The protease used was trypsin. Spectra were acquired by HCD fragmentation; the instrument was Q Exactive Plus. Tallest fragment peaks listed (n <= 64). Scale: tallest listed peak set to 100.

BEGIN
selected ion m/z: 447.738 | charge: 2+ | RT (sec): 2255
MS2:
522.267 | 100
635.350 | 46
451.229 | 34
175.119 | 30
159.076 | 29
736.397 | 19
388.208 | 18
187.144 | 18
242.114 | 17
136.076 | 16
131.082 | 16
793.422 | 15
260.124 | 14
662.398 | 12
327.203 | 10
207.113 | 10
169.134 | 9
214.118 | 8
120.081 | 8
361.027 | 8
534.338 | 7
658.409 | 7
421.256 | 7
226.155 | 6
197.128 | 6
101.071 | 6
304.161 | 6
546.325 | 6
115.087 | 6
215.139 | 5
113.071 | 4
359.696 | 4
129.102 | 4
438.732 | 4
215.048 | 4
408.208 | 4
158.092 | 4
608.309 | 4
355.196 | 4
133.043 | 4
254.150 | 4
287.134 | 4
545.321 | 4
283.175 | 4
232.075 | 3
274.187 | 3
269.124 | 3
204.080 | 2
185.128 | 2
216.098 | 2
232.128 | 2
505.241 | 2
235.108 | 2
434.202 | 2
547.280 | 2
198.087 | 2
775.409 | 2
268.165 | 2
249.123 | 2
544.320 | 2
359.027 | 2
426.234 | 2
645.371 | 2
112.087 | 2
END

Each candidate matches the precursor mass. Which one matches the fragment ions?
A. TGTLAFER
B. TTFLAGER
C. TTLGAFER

Candidate A, TGTLAFER.

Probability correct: 99%
Interpreted peaks:
112.087: imm R-NH3
120.081: imm F
131.082: a2
158.092: y1-NH3
159.076: b2
175.119: y1
185.128: int LA
187.144: int TL-CO
197.128: int TL-H2O
215.139: int TL
232.128: a3
242.114: b3-H2O
260.124: b3
287.134: y2-NH3
304.161: y2
355.196: b4-H2O
359.696: y6-H2O++
388.208: y7-H2O++
426.234: b5-H2O
434.202: y3-NH3
438.732: p-H2O++
451.229: y3
505.241: y4-NH3
522.267: y4
635.350: y5
736.397: y6
775.409: y7-H2O
793.422: y7